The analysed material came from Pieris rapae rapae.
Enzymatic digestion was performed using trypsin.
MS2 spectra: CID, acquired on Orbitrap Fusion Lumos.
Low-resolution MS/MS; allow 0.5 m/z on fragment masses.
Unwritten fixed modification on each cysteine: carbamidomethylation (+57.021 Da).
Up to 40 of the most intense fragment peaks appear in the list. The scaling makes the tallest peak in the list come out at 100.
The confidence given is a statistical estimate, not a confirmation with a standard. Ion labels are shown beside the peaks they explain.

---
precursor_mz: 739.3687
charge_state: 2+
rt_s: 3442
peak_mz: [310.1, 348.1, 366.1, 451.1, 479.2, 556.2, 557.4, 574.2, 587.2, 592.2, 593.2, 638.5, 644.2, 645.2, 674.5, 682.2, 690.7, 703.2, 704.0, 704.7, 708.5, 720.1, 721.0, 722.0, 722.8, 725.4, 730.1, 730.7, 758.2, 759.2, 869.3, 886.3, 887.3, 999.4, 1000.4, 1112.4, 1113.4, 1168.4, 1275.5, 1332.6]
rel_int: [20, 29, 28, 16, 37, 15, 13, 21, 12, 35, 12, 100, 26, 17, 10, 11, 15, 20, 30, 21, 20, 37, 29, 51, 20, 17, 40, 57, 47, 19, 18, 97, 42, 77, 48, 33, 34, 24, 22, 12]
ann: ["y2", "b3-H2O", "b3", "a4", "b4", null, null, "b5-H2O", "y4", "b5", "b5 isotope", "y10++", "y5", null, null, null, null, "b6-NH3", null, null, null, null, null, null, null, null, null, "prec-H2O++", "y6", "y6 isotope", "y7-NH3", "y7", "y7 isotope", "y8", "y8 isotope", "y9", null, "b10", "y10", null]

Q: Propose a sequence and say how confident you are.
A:
* TTYIIQNGNYYK [secure]

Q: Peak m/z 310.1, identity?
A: The peak at m/z 310.1 comes from y2, that is, the last 2 residues (YK), charge 1+.